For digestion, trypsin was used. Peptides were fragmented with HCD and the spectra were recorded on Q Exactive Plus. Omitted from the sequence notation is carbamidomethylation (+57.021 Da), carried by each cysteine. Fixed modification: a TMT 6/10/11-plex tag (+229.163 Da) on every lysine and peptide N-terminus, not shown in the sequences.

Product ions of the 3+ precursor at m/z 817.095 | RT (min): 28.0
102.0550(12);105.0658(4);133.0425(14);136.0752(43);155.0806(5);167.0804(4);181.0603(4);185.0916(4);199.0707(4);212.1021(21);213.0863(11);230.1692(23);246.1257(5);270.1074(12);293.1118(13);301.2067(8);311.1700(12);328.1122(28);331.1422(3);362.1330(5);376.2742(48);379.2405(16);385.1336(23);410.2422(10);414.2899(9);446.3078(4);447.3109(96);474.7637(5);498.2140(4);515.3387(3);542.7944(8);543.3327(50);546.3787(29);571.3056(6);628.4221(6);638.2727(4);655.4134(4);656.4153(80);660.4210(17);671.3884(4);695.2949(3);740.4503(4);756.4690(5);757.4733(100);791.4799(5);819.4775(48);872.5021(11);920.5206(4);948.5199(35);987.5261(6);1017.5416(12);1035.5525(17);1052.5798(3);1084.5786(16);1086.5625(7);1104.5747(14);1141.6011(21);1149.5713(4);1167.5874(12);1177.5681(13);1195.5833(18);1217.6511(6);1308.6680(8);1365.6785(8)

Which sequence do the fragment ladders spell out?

For the precursor at m/z 817.095 in charge state 3+, the neutral mass is 2448.263 Da.

Start at 19.018 (water plus a proton) and follow the y series from the C-terminus:
y1 376.2742: +357.2564 = K(+229.16)
y2 447.3109: +71.0367 = A
y3 546.3787: +99.0678 = V
y4 660.4210: +114.0423 = N
y5 757.4733: +97.0523 = P
y6 872.5021: +115.0288 = D
y7 987.5261: +115.0240 = D
y8 1084.5786: +97.0525 = P
y9 1141.6011: +57.0225 = G
What is left from the last y ion to MH+: 1307.67 = a gap of unknown composition

We read the b series from the N-terminus, starting from a proton (1.007):
b1 301.2067: +300.1994 = A with the terminal +229.16
b2 414.2899: +113.0832 = L/I
b3 543.3327: +129.0428 = E
b4 656.4153: +113.0826 = L/I
b5 819.4775: +163.0622 = Y
b6 948.5199: +129.0424 = E
b7 1035.5525: +87.0326 = S
b8 1195.5833: +160.0308 = C(+57.02)
b9 1308.6680: +113.0847 = L/I
b10 1365.6785: +57.0105 = G

Peptide match ALEIYESCLGPDDPNVAK; calc. mass 2448.261 Da. Telling L from I takes more than these masses.

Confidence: confident
Matched peaks:
- 757.4733: y5
- 447.3109: y2
- 656.4153: b4
- 543.3327: b3
- 376.2742: y1
- 819.4775: b5
- 136.0752: Y immonium
- 948.5199: b6
- 546.3787: y3
- 328.1122: int. PDD
- 230.1692: cleaved tag
- 385.1336: int. GPDD
- 212.1021: int. PN
- 1141.6011: y9
- 1195.5833: b8
- 1035.5525: b7
- 660.4210: y4
- 1084.5786: y8
- 379.2405: y5++
- 133.0425: C(cam) immonium
- 293.1118: int. YE
- 1177.5681: b8-H2O
- 1167.5874: a8
- 102.0550: E immonium
- 1017.5416: b7-H2O
- 311.1700: int. PNV
- 270.1074: int. GPD
- 213.0863: int. PD
- 872.5021: y6
- 414.2899: b2
- 1365.6785: b10
- 542.7944: y8++
- 1308.6680: b9
- 301.2067: b1
- 987.5261: y7
- 571.3056: y9++
- 628.4221: a4
- 155.0806: int. GP
- 791.4799: a5
- 920.5206: a6
- 185.0916: int. PD-CO
- 740.4503: y5-NH3
- 638.2727: int. PDDPNV
- 515.3387: a3
- 331.1422: int. CLG